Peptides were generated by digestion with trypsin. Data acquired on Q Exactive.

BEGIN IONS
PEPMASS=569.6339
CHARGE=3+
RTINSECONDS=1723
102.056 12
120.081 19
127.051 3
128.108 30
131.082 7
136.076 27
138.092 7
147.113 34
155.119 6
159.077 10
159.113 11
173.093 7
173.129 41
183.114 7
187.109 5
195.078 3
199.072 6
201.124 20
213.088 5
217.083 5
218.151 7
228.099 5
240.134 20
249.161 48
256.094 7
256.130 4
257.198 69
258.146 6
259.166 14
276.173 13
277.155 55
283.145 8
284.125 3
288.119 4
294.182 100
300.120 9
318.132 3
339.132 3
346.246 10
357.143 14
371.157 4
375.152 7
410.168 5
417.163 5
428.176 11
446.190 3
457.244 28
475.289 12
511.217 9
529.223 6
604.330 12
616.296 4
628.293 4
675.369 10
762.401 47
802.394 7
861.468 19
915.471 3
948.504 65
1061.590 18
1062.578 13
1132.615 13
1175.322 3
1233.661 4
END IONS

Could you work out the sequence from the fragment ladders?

The precursor appears at m/z 569.6339 with charge 3+; its neutral mass is 1705.880 Da.

y ladder, starting at 19.018 for water plus a proton, read from the C-terminus:
y1 147.113: +128.095 = K
y2 218.151: +71.038 = A
y3 346.246: +128.095 = K
y4 475.289: +129.043 = E
y5 604.330: +129.041 = E
y6 675.369: +71.039 = A
y7 762.401: +87.032 = S
y8 861.468: +99.067 = V
y9 948.504: +87.036 = S
y10 1061.590: +113.086 = L/I
y11 1132.615: +71.025 = A
y12 1233.661: +101.046 = T
The last y ion falls 473.23 short of MH+, which corresponds to residues not identified by this step

From a start of one proton (1.007), the b ions read from the N-terminal end:
b2 201.124: +200.117 = a gap consistent with L/I + S, or T + V
b3 258.146: +57.022 = G

b 258.146 plus y 1233.661 differs from the neutral mass plus two protons by 216.09 = a gap consistent with D + T, or E + S

Together the steps give <200.117>G<216.09>TALSVSAEEKAK, with each open stretch written as its mass. Any L could be I.

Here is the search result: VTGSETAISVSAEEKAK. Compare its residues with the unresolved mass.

Gap 200.117 -> VT (200.116)
Gap 216.09 -> SE (216.075)
The whole peptide comes to 1705.873 Da, against 1705.880 measured.

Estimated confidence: very high
Peak annotations: {"147.113": "y1", "218.151": "y2", "346.246": "y3", "475.289": "y4", "604.330": "y5", "675.369": "y6", "762.401": "y7", "861.468": "y8", "948.504": "y9", "1061.590": "y10", "1132.615": "y11", "1233.661": "y12", "201.124": "b2", "258.146": "b3", "183.114": "b2-H2O", "240.134": "b3-H2O", "628.293": "b7-H2O", "173.129": "a2", "288.119": "internal SAE", "300.120": "internal SET-H2O", "318.132": "internal SET", "375.152": "internal TGSE", "417.163": "internal SAEE", "102.056": "imm E"}